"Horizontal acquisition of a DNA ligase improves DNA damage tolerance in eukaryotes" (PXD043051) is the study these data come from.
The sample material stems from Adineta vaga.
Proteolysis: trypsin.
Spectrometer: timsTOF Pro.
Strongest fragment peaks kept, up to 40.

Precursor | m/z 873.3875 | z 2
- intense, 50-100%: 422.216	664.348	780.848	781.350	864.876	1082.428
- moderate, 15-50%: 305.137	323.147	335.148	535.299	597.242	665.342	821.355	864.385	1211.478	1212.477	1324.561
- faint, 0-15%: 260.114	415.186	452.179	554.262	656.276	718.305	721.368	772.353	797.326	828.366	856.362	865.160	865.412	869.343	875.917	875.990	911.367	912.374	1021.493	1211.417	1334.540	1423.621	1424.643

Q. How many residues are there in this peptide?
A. Residue count: 15.

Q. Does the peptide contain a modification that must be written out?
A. Yes, record carbamidomethylation on C14.

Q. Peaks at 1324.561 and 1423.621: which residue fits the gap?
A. The gap comes to 99.060. The residue that fits is valine (V), residue mass 99.068.

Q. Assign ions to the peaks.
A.
b3-H2O: 305.137
b3: 323.147
y2: 335.148
b4: 422.216
b5: 535.299
y4: 597.242
b6: 664.348
b7: 721.368
y13^2: 780.848
y13^2 13C: 781.350
y6: 797.326
precursor-H2O^2: 864.385
precursor-NH3^2: 864.876
y7: 911.367
y7 13C: 912.374
y9: 1082.428
y10: 1211.478
y10 13C: 1212.477
y11: 1324.561
y12: 1423.621

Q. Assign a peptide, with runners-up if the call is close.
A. NAHVLEGNNAEFDC[Carbamidomethyl]R (prob. 99%)

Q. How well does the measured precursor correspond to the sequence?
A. theoretical_mz=873.3866; error=+1.0 ppm.

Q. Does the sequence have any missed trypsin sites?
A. No missed cleavages.